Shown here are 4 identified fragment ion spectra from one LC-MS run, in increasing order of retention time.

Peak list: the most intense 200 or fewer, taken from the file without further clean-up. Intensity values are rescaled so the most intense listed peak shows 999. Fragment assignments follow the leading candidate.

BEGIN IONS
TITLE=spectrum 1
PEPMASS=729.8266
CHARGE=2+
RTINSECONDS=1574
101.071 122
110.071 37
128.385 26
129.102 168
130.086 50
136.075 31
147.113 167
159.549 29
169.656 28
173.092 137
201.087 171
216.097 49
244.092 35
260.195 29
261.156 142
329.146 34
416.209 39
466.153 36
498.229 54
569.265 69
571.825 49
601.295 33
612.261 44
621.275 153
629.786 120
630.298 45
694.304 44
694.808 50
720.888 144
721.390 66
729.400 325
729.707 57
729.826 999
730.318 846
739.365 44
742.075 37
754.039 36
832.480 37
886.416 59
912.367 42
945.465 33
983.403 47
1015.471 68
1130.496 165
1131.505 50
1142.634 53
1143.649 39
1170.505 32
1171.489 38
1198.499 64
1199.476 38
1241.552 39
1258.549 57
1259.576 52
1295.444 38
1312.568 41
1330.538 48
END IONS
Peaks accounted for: {"147.11": "y1", "261.16": "y2", "1130.50": "y10", "1258.55": "y11", "629.79": "y11++", "694.30": "y12++", "201.09": "b2", "329.15": "b3", "466.15": "b4", "912.37": "b8", "983.40": "b9", "1198.50": "b11", "129.10": "y1-H2O", "130.09": "y1-NH3", "1241.55": "y11-NH3", "621.28": "y11-NH3++", "173.09": "a2", "1170.51": "a11", "729.83": "p++", "216.10": "internal-SQ", "101.07": "imm Q", "694.81": "y12++ iso1", "1131.51": "y10 iso1"}
What it could be:
1. AEQDEFAVASQNK and a sodium ion in place of a proton (+21.982 Da), position not fixed by the fragments (90%)
Taxon: Paracoccus denitrificans | Precursor neutral mass: 1457.639 Da

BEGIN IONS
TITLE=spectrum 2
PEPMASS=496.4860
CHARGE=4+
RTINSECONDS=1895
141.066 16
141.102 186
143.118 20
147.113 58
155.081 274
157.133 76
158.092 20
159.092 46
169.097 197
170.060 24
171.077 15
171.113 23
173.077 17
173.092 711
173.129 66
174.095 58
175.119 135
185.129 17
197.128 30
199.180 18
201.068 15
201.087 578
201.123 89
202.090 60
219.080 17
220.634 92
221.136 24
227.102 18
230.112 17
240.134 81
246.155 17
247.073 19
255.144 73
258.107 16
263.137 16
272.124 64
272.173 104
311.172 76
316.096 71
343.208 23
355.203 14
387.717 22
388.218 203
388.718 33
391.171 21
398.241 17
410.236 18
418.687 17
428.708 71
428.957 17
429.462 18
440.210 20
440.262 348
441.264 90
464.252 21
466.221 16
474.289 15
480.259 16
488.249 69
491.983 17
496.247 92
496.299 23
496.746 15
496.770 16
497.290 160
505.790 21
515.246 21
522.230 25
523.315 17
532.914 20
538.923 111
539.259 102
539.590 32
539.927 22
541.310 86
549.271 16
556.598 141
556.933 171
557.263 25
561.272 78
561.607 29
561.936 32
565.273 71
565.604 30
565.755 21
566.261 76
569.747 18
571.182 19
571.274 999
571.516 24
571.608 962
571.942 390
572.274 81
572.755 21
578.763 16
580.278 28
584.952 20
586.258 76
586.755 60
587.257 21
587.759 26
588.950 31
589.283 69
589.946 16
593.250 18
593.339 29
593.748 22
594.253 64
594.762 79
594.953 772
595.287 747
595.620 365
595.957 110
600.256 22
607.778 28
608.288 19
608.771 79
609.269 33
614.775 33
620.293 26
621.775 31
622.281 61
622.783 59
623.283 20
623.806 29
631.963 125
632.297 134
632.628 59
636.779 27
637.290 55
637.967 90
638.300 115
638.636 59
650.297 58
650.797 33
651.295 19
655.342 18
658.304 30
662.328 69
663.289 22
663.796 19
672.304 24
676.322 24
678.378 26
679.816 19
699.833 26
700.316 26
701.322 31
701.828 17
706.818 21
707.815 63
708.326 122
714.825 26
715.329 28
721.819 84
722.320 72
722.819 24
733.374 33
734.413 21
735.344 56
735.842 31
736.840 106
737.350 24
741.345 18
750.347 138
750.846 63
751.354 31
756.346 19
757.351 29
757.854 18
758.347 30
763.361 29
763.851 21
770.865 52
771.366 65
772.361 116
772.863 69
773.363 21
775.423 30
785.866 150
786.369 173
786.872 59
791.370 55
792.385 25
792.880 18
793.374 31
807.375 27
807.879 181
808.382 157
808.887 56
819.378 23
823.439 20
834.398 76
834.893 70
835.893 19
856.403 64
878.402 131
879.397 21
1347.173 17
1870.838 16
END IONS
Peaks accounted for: {"175.12": "y1", "272.17": "y2", "343.21": "y3", "440.26": "y4", "220.63": "y4++", "541.31": "y5", "701.32": "y14++", "736.84": "y15++", "772.36": "y16++", "807.88": "y17++", "856.40": "y18++", "428.71": "y18++++", "201.09": "b2", "272.12": "b3", "440.21": "b5", "158.09": "y1-NH3", "255.14": "y2-NH3", "578.76": "y12-H2O++", "763.36": "y16-H2O++", "763.85": "y16-NH3++", "792.39": "b9-NH3", "173.09": "a2", "491.98": "p-H2O++++", "240.13": "internal-APA", "311.17": "internal-APAA", "174.10": "a2 iso1", "202.09": "b2 iso1", "221.14": "y4++ iso1", "428.96": "y18++++ iso1", "441.26": "y4 iso1", "701.83": "y14++ iso1", "772.86": "y16++ iso1", "773.36": "y16++ iso2", "808.38": "y17++ iso1", "808.89": "y17++ iso2"}
What it could be:
1. AEAPAAAVQSPGAGPETPAPR with a calcium ion in place of two protons (+37.947 Da) (unlocalised) (90%)
Taxon: Paracoccus denitrificans | Precursor neutral mass: 1981.915 Da

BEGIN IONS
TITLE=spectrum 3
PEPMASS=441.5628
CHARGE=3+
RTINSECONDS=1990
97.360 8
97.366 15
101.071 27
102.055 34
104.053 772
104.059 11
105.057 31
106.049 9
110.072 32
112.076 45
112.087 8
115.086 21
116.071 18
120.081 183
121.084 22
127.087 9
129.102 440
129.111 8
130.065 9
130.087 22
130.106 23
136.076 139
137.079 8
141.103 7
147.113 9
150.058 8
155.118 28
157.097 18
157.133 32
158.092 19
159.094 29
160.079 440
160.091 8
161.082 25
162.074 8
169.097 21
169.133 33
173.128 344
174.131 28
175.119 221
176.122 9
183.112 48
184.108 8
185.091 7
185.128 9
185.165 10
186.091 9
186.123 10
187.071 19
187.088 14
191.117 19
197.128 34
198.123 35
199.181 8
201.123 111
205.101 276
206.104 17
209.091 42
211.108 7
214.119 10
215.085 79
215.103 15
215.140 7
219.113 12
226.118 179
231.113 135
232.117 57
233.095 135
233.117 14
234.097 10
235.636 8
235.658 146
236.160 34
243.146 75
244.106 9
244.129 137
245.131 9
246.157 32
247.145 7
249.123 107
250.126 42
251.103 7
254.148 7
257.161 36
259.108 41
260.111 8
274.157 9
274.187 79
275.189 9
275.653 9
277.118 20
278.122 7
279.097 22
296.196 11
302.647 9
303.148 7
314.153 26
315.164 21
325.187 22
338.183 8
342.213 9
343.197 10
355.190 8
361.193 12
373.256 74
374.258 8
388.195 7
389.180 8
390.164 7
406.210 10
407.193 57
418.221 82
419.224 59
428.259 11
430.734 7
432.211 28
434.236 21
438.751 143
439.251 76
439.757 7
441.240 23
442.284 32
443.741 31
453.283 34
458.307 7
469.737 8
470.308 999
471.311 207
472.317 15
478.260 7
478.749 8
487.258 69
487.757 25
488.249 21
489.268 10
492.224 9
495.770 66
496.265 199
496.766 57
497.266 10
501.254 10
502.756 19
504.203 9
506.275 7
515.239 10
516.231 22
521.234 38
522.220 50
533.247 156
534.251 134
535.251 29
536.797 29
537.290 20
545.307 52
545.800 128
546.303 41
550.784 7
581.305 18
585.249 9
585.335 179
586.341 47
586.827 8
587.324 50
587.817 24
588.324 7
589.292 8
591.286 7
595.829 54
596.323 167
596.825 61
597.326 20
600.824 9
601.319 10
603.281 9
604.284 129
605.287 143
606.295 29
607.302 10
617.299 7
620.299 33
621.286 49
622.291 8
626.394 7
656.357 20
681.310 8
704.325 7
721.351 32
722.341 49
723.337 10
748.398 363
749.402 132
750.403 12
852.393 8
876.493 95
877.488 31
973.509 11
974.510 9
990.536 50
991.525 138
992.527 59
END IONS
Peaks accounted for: {"175.12": "y1", "274.19": "y2", "373.26": "y3", "470.31": "y4", "235.66": "y4++", "585.34": "y5", "748.40": "y6", "876.49": "y7", "438.75": "y7++", "991.53": "y8", "496.27": "y8++", "545.80": "y9++", "596.32": "y10++", "233.10": "b2", "158.09": "y1-NH3", "257.16": "y2-NH3", "453.28": "y4-NH3", "973.51": "y8-H2O", "487.26": "y8-H2O++", "536.80": "y9-H2O++", "537.29": "y9-NH3++", "215.09": "b2-H2O", "314.15": "b3-H2O", "205.10": "a2", "169.13": "internal-PV-CO", "173.13": "internal-TV-CO", "183.11": "internal-TV-H2O", "197.13": "internal-PV", "201.12": "internal-TV", "215.10": "internal-VN[Deamidated]", "244.13": "internal-N[Deamidated]K", "251.10": "internal-YD-CO", "279.10": "internal-YD", "296.20": "internal-PVV", "343.20": "internal-VN[Deamidated]K", "407.19": "internal-N[Deamidated]KY", "522.22": "internal-N[Deamidated]KYD", "104.05": "imm M", "112.09": "imm R-NH3", "136.08": "imm Y", "105.06": "imm M iso1", "137.08": "imm Y iso1", "174.13": "internal-TV-CO iso1", "176.12": "y1 iso1", "206.10": "a2 iso1", "234.10": "b2 iso1", "236.16": "y4++ iso1", "245.13": "internal-N[Deamidated]K iso1", "275.19": "y2 iso1", "374.26": "y3 iso1", "439.25": "y7++ iso1", "439.76": "y7++ iso2", "471.31": "y4 iso1", "472.32": "y4 iso2", "487.76": "y8-H2O++ iso1", "496.77": "y8++ iso1", "497.27": "y8++ iso2", "546.30": "y9++ iso1", "586.34": "y5 iso1", "596.83": "y10++ iso1", "597.33": "y10++ iso2", "749.40": "y6 iso1", "750.40": "y6 iso2", "974.51": "y8-H2O iso1", "992.53": "y8 iso1"}
What it could be:
1. MTVN[Deamidated]KYDPVVR (98%)
Explained intensity: 59% | Bond coverage: 10 of 10 | Taxon: Paracoccus denitrificans | Precursor neutral mass: 1321.667 Da

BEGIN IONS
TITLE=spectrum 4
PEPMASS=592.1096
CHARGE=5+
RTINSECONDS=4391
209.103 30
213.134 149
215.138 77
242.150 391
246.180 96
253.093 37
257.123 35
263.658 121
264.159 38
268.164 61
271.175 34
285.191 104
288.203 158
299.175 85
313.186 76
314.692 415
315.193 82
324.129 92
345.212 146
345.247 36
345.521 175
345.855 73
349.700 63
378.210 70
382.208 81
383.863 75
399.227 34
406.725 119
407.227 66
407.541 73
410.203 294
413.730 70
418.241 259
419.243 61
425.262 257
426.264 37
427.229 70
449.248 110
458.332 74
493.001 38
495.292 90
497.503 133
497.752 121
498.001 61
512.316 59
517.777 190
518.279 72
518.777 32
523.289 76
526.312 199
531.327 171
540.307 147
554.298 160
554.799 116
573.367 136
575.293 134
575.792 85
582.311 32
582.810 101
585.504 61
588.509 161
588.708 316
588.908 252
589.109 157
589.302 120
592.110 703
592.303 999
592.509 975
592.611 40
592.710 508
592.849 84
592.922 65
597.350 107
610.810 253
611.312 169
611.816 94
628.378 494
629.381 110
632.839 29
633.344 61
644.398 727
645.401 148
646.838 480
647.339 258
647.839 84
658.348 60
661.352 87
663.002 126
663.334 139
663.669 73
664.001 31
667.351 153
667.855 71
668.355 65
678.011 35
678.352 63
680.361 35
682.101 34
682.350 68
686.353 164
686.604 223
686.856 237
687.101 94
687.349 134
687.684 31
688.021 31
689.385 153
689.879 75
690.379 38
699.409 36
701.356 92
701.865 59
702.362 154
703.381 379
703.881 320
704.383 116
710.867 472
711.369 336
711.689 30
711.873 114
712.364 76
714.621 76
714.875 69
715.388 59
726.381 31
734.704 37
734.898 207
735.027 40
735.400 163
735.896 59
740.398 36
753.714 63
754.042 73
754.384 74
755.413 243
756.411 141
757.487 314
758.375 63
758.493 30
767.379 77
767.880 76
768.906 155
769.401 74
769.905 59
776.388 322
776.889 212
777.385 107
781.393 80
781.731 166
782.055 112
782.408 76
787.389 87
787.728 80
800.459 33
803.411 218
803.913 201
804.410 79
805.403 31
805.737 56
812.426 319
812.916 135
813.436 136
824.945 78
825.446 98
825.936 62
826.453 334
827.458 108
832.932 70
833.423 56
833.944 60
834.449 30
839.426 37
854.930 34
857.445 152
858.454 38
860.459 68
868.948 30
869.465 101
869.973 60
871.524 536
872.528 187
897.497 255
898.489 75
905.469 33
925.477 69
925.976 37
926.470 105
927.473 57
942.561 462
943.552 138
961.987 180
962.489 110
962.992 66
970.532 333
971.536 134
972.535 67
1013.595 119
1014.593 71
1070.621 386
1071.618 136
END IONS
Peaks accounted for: {"288.20": "y2", "425.26": "y3", "213.13": "y3++", "526.31": "y4", "263.66": "y4++", "597.35": "y5", "299.18": "y5++", "349.70": "y6++", "755.41": "y7", "378.21": "y7++", "826.45": "y8", "413.73": "y8++", "897.50": "y9", "449.25": "y9++", "517.78": "y10++", "345.52": "y10+++", "575.29": "y11++", "383.86": "y11+++", "610.81": "y12++", "407.54": "y12+++", "667.35": "y13++", "710.87": "y14++", "776.39": "y15++", "832.93": "y16++", "925.48": "y19++", "663.00": "y20+++", "215.14": "b2", "701.36": "b6", "758.38": "b7", "857.45": "b8", "970.53": "b9", "554.30": "b10++", "582.81": "b11++", "646.84": "b13++", "703.38": "b14++", "768.91": "b15++", "961.99": "b19++", "734.70": "b22+++", "753.71": "b23+++", "787.39": "b24+++", "271.18": "y2-NH3", "658.35": "y13-H2O++", "767.38": "y15-H2O++", "803.41": "b16-H2O++", "588.51": "p-H2O^5", "588.71": "p-NH3^5", "592.11": "p^5", "209.10": "internal-HA", "242.15": "internal-GAI", "253.09": "internal-DH", "324.13": "internal-ADH", "264.16": "y4++ iso1", "345.86": "y10+++ iso1", "426.26": "y3 iso1", "518.28": "y10++ iso1", "518.78": "y10++ iso2", "554.80": "b10++ iso1", "575.79": "y11++ iso1", "588.91": "p-NH3^5 iso1", "589.11": "p-NH3^5 iso2", "611.31": "y12++ iso1", "611.82": "y12++ iso2", "647.34": "b13++ iso1", "647.84": "b13++ iso2", "663.33": "y20+++ iso1", "663.67": "y20+++ iso2", "664.00": "y20+++ iso3", "667.86": "y13++ iso1", "668.36": "y13++ iso2", "703.88": "b14++ iso1", "704.38": "b14++ iso2", "711.37": "y14++ iso1", "711.87": "y14++ iso2", "754.04": "b23+++ iso1", "756.41": "y7 iso1", "767.88": "y15-H2O++ iso1", "769.40": "b15++ iso1", "769.91": "b15++ iso2", "776.89": "y15++ iso1", "777.39": "y15++ iso2", "787.73": "b24+++ iso1", "803.91": "b16-H2O++ iso1", "804.41": "b16-H2O++ iso2", "827.46": "y8 iso1", "858.45": "b8 iso1", "925.98": "y19++ iso1", "962.49": "b19++ iso1", "962.99": "b19++ iso2", "971.54": "b9 iso1", "972.54": "b9 iso2"}
What it could be:
1. TLTNRN[Deamidated]GVLHGGAIMSLADHAAGTATHLR (85%)
2. TLTN[Deamidated]RNGVLHGGAIMSLADHAAGTATHLR (10%)
Positional isomers that this scan does not fully resolve.
Explained intensity: 47% | Bond coverage: 22 of 28 | Taxon: Paracoccus denitrificans | Precursor neutral mass: 2955.512 Da

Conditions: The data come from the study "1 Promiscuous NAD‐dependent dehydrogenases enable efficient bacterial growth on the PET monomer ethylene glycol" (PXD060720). Sample organism: Paracoccus denitrificans SD1. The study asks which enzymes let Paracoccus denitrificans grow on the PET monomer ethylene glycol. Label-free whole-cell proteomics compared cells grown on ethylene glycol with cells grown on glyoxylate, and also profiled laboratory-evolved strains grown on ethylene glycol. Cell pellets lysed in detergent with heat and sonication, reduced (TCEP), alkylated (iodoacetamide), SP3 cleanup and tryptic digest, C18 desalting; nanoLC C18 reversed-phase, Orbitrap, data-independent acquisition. Sample details: material: cells. Digested with trypsin. Fragmentation was carried out by HCD, with Orbitrap Exploris 480 as the instrument.